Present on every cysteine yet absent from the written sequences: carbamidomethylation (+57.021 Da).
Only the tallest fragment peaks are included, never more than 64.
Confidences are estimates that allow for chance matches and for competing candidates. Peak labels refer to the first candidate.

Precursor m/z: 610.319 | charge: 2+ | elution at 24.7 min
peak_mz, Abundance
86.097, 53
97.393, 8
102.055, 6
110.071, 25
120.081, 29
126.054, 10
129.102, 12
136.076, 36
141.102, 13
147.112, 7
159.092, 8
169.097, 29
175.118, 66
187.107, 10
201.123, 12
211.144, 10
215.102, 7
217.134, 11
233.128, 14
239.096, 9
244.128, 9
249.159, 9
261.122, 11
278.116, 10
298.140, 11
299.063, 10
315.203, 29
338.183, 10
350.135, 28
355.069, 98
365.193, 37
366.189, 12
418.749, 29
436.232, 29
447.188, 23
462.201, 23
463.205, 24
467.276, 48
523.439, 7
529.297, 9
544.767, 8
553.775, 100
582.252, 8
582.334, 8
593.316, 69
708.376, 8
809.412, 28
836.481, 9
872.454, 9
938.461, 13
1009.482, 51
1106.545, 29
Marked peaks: 175.118 = y1, 338.183 = y2, 708.376 = y5, 809.412 = y6, 938.461 = y7, 1009.482 = y8, 1106.545 = y9, 553.775 = y9²⁺, 211.144 = b2, 544.767 = y9-H2O²⁺, 298.140 = internal PAE, 86.097 = L/I immonium, 102.055 = E immonium, 136.076 = Y immonium
Peptide matches:
1. IPAETLQEYR	very strong
Elemental formula: C54H86N14O18
Intensity explained: 36%
Protein: Dynein light intermediate chain (NEZAVI_LOCUS5185, A0A9P0EE34)
Species: Nezara viridula
Residues whose order the peaks leave open: L6-E8

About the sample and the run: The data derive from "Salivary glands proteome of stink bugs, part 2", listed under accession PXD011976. Sample species: Nezara viridula. Salivary gland proteomes of two phytophagous stink bugs, the invasive brown marmorated stink bug and the native southern green stink bug, were characterised by LC-MS/MS to compare salivary protein functions relevant to plant-insect interactions. This part of the dataset holds the southern green stink bug sample. Conditions of this sample: material: salivary glands; sex and stage: mature female; extract: soluble protein extract, trypsin digest. Digestion: trypsin. The peptides were measured on Q Exactive Plus.